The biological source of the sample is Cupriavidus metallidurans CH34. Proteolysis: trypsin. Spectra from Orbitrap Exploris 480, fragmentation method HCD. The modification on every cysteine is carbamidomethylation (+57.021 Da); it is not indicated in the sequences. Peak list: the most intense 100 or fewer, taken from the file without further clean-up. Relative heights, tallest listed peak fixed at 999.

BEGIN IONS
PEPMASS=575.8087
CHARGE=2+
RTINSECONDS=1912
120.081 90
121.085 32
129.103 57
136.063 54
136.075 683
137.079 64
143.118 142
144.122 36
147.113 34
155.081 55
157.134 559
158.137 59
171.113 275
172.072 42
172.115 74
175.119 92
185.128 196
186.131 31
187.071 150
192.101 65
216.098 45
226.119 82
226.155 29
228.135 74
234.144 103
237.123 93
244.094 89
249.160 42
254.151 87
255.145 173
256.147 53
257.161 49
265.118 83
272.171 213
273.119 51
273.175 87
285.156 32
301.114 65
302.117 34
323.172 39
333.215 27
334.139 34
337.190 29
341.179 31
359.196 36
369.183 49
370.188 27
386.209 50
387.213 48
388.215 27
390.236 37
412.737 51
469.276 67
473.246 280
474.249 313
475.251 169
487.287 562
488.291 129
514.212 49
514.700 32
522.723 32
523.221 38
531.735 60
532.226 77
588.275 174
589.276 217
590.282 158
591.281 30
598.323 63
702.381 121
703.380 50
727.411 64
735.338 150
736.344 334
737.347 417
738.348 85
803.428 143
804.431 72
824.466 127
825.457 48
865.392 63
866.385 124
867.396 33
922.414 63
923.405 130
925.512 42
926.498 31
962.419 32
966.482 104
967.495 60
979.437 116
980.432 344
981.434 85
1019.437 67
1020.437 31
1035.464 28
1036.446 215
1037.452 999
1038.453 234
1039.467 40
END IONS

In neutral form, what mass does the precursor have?
1149.603 Da, the result of (m/z minus 1.00728) times 2.

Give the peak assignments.
147.11 (y1+); 234.14 (y2+); 333.22 (y3+); 390.24 (y4+); 487.29 (y5+); 702.38 (y7+); 803.43 (y8+); 966.48 (y9+); 185.13 (b2+); 129.10 (y1-H2O+); 469.28 (y5-H2O+); 598.32 (y6-NH3+); 157.13 (a2+); 254.15 (PGV internal); 136.08 (imm Y); 137.08 (imm Y 13C); 158.14 (a2+ 13C); 186.13 (b2+ 13C); 488.29 (y5+ 13C); 703.38 (y7+ 13C); 804.43 (y8+ 13C)

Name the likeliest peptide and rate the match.
ALYTSQPGVSK
Conf.: high

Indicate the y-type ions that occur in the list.
y1, y2, y3, y4, y5, y7, y8 and y9.

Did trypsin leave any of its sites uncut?
No, none.